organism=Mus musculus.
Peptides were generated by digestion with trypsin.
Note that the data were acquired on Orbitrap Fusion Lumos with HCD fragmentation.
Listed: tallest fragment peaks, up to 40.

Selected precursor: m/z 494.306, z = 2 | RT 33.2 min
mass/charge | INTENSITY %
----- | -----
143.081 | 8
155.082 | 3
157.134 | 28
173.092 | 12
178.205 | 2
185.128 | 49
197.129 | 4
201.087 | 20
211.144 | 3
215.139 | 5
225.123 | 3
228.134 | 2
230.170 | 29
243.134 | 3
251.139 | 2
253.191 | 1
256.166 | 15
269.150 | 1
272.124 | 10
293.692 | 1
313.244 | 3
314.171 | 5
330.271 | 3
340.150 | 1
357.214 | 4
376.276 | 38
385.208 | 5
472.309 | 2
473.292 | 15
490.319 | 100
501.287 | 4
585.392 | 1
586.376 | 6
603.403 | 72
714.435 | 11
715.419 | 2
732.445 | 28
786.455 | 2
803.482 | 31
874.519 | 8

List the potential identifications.
1. LAAELNK[+229.1629] - 0.99

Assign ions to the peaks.
143.08 internal AA, 157.13 a2, 173.09 internal AE-28, 185.13 b2, 201.09 internal AE, 215.14 internal EL-28, 225.12 internal EL-18, 228.13 internal LN, 230.17 whole tag, 243.13 internal EL, 256.17 b3, 272.12 internal AAE, 314.17 internal AEL, 357.21 a4, 376.28 y1, 385.21 b4, 472.31 y2-18, 473.29 y2-17, 490.32 y2, 585.39 y3-18, 586.38 y3-17, 603.40 y3, 714.44 y4-18, 715.42 y4-17, 732.45 y4, 786.46 y5-17, 803.48 y5, 874.52 y6